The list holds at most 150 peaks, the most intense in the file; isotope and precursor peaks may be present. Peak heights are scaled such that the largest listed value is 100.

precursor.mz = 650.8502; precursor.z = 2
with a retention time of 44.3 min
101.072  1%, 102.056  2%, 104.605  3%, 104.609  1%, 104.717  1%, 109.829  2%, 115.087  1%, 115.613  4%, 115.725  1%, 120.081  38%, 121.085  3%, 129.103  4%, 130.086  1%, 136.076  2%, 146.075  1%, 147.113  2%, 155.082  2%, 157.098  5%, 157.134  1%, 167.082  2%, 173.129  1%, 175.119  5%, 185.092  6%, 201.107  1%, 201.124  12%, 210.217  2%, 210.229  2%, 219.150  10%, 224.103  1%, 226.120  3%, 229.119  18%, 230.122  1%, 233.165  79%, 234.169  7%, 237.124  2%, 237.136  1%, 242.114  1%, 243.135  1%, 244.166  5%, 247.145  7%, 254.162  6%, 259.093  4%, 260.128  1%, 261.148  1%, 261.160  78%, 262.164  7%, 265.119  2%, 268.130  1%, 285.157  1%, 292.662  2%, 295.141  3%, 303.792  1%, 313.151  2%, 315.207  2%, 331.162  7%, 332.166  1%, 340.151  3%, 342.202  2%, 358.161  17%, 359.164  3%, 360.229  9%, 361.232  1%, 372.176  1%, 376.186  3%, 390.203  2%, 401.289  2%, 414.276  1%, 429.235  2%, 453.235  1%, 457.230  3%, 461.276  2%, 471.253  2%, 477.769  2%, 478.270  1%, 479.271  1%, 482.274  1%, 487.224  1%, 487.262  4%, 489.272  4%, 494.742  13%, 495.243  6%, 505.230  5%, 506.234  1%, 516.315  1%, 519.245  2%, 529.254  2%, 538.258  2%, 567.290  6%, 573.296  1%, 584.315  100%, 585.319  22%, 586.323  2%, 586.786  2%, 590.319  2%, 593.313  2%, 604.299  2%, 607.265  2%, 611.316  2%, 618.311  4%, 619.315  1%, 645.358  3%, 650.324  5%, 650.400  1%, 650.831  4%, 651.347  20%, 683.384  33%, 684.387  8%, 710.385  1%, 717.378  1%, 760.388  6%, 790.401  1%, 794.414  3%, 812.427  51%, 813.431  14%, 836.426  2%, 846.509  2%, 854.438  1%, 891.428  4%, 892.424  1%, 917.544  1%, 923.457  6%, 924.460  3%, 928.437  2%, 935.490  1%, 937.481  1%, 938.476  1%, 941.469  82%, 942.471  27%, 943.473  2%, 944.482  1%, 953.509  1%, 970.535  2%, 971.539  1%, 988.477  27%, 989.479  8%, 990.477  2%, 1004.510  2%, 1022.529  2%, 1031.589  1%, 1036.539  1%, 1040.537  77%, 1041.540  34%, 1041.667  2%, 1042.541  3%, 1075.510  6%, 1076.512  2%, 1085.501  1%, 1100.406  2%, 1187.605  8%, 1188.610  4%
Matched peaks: 584.315 y(5) | 941.469 y(8) | 233.165 a(2) | 261.160 b(2) | 1040.537 y(9) | 812.427 y(7) | 120.081 Imm-F | 1041.540 y(9) M+1 | 683.384 y(6) | 942.471 y(8) M+1 | 585.319 y(5) M+1 | 229.119 internal VE | 358.161 internal VEE | 813.431 y(7) M+1 | 201.124 internal VE-CO | 219.150 internal FV-CO | 360.229 b(3) | 684.387 y(6) M+1 | 1187.605 y(10) | 331.162 y(3) | 247.145 internal FV | 262.164 b(2) M+1 | 234.169 a(2) M+1 | 923.457 y(8)-H2O | 254.162 internal PR | 567.290 y(5)-NH3 | 505.230 internal FVEE | 259.093 internal EE | 1188.610 y(10) M+1 | 487.262 y(4) | 489.272 b(4) | 618.311 b(5) | 376.186 internal FVE | 924.460 y(8)-H2O M+1 | 1042.541 y(9) M+2 | 457.230 internal VEEV | 794.414 y(7)-H2O | 226.120 internal PQ | 121.085 Imm-F M+1 | 359.164 internal VEE M+1 | 340.151 internal VEE-H2O | 102.056 Imm-E | 590.319 a(5) | 292.662 y(5)(2+) | 313.151 y(3)-H2O | 943.473 y(8) M+2 | 1022.529 y(9)-H2O | 461.276 a(4) | 586.323 y(5) M+2 | 970.535 b(8) | 619.315 b(5) M+1 | 230.122 internal VE M+1 | 717.378 b(6) | 506.234 internal FVEE M+1 | 361.232 b(3) M+1 | 944.482 y(8) M+3 | 332.166 y(3) M+1 | 953.509 b(8)-NH3 | 479.271 internal PRPQ | 971.539 b(8) M+1 | 482.274 internal EVPR | 101.072 Imm-Q
Call: LFVEEVPRPQS (99%)
Formula: C59H93N15O18; Matched intensity: 78%; Bonds covered: 8 of 10; From protein: Collagen triple helix repeat-containing protein 1-like (LOC116307028, A0A6P8J4W7); Residues: 247-257; Measured neutral mass: 1299.686 Da

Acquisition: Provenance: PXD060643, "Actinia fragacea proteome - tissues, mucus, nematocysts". The sample was taken from Actinia fragacea. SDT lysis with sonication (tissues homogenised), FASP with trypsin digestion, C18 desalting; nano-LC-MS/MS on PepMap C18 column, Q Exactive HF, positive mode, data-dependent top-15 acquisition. Sample conditions: extract: SDT buffer protein extract, trypsin digest. The digestion used trypsin. Acquisition: HCD on Q Exactive HF.